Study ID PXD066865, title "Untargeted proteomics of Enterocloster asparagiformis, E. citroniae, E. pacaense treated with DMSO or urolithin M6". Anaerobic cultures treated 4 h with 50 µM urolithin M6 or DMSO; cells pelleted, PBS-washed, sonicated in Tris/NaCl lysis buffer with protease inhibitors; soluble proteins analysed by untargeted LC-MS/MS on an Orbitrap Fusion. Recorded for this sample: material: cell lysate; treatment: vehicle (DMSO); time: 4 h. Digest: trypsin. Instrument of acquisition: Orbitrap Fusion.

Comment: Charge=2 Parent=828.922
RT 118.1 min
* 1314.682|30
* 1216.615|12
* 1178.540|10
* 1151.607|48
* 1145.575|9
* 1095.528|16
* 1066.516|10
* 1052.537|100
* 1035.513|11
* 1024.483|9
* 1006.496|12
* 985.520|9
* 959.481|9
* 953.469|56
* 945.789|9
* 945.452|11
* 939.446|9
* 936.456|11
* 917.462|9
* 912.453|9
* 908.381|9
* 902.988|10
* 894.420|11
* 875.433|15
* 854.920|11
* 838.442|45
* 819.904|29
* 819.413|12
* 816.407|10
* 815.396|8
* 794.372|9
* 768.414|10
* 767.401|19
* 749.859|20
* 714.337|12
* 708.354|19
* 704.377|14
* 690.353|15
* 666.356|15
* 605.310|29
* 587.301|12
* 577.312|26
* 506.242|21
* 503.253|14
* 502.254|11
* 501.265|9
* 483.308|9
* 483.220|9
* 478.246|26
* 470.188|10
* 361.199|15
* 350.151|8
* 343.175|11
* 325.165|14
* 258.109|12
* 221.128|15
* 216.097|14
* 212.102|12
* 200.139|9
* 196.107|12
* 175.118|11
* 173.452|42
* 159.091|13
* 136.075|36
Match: [+27.9949]-KWYVVDATGYTLGR
Assignment confidence: likely
Alternative assignments: K[+27.9949]WYVVDATGYTLGR (unlikely)
The fragments leave the site open.
Precursor neutral mass: 1655.829 Da
Marked peaks (top candidate):
- 136.075: imm(Y)
- 159.091: imm(W)
- 175.118: y1
- 325.165: b2-18
- 343.175: b2
- 350.151: int(WY)
- 478.246: a3
- 506.242: b3
- 577.312: a4
- 587.301: b4-18
- 605.310: b4
- 666.356: y6
- 704.377: b5
- 767.401: y7
- 819.413: b6
- 838.442: y8
- 953.469: y9
- 1035.513: y10-17
- 1052.537: y10
- 1151.607: y11
- 1314.682: y12